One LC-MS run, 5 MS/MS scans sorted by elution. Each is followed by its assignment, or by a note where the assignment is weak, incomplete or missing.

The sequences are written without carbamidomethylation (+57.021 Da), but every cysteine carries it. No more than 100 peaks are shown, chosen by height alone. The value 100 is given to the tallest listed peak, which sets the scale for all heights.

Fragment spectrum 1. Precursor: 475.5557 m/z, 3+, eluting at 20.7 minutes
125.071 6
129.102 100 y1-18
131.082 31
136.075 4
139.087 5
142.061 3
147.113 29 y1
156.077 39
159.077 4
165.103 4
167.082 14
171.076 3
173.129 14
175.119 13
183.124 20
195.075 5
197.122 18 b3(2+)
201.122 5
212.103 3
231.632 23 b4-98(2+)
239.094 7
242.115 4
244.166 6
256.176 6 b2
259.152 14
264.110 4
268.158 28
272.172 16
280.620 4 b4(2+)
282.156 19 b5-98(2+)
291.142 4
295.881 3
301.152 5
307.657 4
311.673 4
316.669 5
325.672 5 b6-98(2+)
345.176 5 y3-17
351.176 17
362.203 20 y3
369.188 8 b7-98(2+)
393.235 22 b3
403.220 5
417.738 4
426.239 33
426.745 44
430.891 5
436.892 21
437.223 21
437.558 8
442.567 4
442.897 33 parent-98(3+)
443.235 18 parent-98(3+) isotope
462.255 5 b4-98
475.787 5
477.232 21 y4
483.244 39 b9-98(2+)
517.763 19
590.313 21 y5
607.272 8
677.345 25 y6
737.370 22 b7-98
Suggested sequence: RVHS[+79.9663]TSSLDSQK
P(correct): 0.95
Not ruled out: none close
Elemental formula: C54H94N19O24P | Organism: Homo sapiens

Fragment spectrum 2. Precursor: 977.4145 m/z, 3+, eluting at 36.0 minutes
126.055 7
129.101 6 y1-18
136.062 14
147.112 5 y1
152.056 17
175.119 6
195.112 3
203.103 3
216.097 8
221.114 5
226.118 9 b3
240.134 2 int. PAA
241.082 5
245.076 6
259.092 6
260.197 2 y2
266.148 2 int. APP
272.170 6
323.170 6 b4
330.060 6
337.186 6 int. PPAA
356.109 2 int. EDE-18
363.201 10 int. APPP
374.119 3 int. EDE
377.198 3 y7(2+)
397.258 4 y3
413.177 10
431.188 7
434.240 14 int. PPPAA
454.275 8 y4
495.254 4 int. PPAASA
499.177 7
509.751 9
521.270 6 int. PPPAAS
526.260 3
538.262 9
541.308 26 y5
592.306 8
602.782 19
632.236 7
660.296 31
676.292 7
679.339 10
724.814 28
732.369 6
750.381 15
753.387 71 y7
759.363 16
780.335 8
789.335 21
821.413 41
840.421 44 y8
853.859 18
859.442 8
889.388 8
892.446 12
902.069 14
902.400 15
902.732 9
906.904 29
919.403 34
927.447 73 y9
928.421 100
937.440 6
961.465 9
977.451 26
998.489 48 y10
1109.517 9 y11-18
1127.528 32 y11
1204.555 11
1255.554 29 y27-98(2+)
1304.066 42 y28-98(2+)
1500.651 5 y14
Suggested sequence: GAPPPAASASAAAS[+79.9663]GGEDEEEASSPDSGHLK
P(correct): 0.35
Not ruled out: GAPPPAAS[+79.9663]ASAAASGGEDEEEASSPDSGHLK [0.35]; GAPPPAASAS[+79.9663]AAASGGEDEEEASSPDSGHLK [0.20]
The peaks do not settle the modification site.
Organism: Homo sapiens

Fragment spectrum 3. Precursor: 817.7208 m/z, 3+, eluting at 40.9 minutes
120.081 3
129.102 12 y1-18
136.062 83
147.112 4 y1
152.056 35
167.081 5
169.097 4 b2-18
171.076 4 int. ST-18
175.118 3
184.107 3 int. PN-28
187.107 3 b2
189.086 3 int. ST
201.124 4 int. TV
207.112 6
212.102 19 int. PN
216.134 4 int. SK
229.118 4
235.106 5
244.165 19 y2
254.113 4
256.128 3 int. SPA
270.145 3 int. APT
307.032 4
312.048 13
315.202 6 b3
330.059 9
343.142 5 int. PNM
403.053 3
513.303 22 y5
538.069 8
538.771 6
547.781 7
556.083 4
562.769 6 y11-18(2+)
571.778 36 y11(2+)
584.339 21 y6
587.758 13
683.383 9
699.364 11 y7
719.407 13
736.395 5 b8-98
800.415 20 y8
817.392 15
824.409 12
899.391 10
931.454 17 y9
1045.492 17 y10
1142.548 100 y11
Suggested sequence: VSKS[+79.9663]PSPASTSTVPNMTDAPTAPK
P(correct): 0.45
Not ruled out: VSKSPS[+79.9663]PASTSTVPNMTDAPTAPK [0.35]; VSKSPSPASTS[+79.9663]TVPNMTDAPTAPK [0.05]
The peaks do not settle the modification site.
Organism: Homo sapiens

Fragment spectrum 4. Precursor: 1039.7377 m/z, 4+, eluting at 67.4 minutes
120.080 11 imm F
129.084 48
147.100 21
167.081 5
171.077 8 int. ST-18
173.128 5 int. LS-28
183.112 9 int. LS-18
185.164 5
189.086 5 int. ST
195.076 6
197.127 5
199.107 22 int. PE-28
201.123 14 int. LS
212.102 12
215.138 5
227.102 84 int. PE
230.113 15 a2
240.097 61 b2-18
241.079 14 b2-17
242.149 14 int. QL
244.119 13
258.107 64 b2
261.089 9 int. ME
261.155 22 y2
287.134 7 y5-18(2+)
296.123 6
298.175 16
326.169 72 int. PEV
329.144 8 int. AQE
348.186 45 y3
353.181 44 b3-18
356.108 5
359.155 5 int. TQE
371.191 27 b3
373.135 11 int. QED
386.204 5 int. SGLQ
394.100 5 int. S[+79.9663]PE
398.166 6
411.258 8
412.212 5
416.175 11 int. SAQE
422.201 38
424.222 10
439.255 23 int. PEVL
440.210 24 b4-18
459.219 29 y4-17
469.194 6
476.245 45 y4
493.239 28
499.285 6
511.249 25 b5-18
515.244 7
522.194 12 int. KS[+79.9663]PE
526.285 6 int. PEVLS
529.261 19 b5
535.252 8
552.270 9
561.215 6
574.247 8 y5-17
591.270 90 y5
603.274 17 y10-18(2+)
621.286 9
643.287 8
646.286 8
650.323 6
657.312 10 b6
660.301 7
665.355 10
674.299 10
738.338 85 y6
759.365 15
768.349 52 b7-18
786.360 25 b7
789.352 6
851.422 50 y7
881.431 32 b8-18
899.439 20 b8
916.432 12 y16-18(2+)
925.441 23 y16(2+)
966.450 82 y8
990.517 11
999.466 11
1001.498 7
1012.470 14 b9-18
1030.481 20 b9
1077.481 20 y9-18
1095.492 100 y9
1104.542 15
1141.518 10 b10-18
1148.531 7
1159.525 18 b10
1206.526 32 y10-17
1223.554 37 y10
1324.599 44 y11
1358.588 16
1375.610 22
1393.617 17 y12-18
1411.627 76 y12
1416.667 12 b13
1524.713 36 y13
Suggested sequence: EQLSAQELMESGLQIQKS[+79.9663]PEPEVLSTQEDLFDQSNK
P(correct): 0.85
Not ruled out: EQLSAQELMES[+79.9663]GLQIQKSPEPEVLSTQEDLFDQSNK [0.10]
The peaks do not settle the modification site.
Elemental formula: C173H280N45O69PS | Organism: Homo sapiens

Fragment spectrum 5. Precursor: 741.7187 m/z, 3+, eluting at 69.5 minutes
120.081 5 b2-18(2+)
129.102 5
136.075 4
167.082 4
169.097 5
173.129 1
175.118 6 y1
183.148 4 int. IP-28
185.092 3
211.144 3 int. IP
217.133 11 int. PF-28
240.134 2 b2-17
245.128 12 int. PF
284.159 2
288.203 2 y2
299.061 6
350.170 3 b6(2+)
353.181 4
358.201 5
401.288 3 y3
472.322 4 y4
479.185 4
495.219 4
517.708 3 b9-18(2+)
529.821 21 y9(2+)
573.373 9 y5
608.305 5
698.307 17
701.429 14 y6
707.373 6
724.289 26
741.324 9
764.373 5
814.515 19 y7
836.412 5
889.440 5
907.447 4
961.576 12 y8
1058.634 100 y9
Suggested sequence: QKSEEPS[+79.9663]VSIPFLQTALLR
P(correct): 0.45
Not ruled out: QKSEEPSVS[+79.9663]IPFLQTALLR [0.40]; QKS[+79.9663]EEPSVSIPFLQTALLR [0.10]
The peaks do not settle the modification site.
Organism: Homo sapiens

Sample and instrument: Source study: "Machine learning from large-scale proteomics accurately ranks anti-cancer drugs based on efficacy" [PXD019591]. Source species: Homo sapiens. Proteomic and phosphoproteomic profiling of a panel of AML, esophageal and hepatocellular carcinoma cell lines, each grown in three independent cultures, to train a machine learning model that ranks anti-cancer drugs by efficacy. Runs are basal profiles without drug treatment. Proteins were digested with trypsin. The peptides were measured on Q Exactive Plus.